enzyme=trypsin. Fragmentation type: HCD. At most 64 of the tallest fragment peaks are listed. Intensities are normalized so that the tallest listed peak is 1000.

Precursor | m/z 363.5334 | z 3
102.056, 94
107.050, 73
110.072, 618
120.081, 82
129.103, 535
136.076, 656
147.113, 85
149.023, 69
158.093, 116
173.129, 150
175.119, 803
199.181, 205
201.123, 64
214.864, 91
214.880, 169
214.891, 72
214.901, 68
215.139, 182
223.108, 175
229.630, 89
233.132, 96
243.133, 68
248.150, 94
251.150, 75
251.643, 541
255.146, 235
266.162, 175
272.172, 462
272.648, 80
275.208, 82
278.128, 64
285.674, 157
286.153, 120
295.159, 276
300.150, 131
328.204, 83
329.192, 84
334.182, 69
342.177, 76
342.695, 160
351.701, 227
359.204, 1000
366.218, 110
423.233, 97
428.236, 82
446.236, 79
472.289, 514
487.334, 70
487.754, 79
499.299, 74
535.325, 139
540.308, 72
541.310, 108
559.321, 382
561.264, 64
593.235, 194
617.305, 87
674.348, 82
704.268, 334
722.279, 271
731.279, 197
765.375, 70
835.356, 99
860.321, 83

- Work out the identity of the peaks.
  y1 +R 175.12; y2 +P 272.17; y3 +S 359.20; y4 +L 472.29; y5 +S 559.32; b2 +HK 266.16; b5 +TYS 617.31; y1-NH3 158.09; y2-NH3 255.15; y3-NH3 342.18; y5-H2O 541.31; b2-H2O 248.15; b5-H2O++ 300.15; int. SL-CO 173.13; int. SL 201.12; immonium H 110.07; immonium Y 136.08

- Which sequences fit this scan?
  HKTYSLSPR [98%]

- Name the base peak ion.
  Peak m/z 359.204 -> y3: the last 3 residues (SPR), charge 1+.